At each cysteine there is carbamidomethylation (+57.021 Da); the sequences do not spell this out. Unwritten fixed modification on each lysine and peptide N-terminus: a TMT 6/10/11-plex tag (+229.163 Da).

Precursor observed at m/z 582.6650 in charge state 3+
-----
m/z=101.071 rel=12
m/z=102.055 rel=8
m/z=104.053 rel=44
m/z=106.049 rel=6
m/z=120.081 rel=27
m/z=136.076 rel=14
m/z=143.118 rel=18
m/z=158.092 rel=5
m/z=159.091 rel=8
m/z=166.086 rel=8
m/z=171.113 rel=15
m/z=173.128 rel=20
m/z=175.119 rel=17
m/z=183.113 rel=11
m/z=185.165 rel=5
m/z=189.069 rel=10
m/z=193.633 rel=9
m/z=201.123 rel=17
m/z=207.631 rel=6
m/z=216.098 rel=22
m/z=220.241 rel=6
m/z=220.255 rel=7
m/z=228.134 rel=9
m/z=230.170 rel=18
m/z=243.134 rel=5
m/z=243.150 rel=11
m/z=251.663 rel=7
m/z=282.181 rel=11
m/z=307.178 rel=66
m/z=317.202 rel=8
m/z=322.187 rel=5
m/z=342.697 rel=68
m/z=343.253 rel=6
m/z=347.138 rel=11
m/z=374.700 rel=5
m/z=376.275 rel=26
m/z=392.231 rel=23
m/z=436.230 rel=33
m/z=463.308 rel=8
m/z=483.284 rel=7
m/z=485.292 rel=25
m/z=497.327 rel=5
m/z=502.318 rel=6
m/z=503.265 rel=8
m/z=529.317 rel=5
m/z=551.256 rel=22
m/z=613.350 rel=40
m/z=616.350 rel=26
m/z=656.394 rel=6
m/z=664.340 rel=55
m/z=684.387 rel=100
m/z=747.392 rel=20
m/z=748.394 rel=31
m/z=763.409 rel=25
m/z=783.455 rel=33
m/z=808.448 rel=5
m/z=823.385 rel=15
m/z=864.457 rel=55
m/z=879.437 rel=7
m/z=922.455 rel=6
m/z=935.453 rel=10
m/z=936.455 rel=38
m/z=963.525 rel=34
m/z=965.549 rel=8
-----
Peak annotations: y1 +R 175.119; y2 +F 322.187; y3 +N 436.230; y4 +D 551.256; y5 +I 664.340; y6 +V 763.409; y7 +T 864.457; y8 +V 963.525; b1 +S 317.202; b3 +PA 485.292; b4 +Q 613.350; b5 +A 684.387; b6 +V 783.455; y1-NH3 158.092; a5 656.394; AV-CO internal 143.118; AV internal 171.113; VT-CO internal 173.128; VT-H2O internal 183.113; VT internal 201.123; immonium Q 101.071; immonium F 120.081; intact tag 230.170
Proposed peptides: {"SPAQAVVTVIDNFR": 0.99}
PTMs: only the fixed ones; Molecular formula: C75[13C]4H129N20[15N]O23; Theoretical neutral mass: 1744.9675 Da; Bonds covered: 12 of 13; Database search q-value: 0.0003; Termini: one end was not made by the enzyme

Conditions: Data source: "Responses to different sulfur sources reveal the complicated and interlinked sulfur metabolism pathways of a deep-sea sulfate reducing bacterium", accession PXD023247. Origin (species): Oceanidesulfovibrio marinus. Sample conditions: run type: fraction series; strain: CS1; material: cells. enzyme=trypsin. Instrument and fragmentation method: Q Exactive Plus, HCD.